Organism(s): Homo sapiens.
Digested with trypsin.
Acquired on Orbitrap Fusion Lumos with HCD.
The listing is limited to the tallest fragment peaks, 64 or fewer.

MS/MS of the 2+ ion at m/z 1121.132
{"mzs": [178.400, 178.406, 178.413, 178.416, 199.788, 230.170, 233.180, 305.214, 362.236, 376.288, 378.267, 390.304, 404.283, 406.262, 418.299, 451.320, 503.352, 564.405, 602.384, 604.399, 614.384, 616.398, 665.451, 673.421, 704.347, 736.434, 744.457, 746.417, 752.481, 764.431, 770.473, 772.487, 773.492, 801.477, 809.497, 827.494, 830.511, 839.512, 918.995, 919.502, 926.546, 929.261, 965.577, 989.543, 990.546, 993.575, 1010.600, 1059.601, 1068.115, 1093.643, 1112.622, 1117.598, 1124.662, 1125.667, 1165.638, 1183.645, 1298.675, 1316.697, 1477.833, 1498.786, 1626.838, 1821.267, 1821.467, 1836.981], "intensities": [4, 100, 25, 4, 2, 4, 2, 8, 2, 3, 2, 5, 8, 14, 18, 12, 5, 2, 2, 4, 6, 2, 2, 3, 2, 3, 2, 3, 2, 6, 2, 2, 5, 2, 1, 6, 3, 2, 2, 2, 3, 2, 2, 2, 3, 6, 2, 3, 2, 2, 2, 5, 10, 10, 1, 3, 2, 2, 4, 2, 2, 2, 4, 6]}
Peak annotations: 451.32 is y1 +K[TMTpro], 614.38 is y2 +Y, 770.47 is y4 +GV, 827.49 is y5 +G, 1124.66 is y8 +PSL, 1477.83 is y11 +PQQ, 919.50 is y14++ +VTC[Carbamidomethyl], 404.28 is b1 +[TMTpro]-V, 503.35 is b2 +V, 604.40 is b3 +T, 764.43 is b4 +C[Carbamidomethyl], 989.54 is b6 +PQ, 1117.60 is b7 +Q, 746.42 is b4-H2O, 376.29 is a1, 736.43 is a4, 1112.62 is precursor-NH3++, 305.21 is whole tag, 1125.67 is y8 M+1
Matches:
* [TMTpro]-VVTC[Carbamidomethyl]PQQPSLGGVYK[TMTpro] (prob. 99%)
Calculated monoisotopic mass: 2240.2484 Da
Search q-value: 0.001
Species: Homo sapiens
Neutral mass: 2240.249 Da
Peptide ends: one end was not made by the enzyme
Order taken from the database: P5-Q6, P8-L10, G12-V13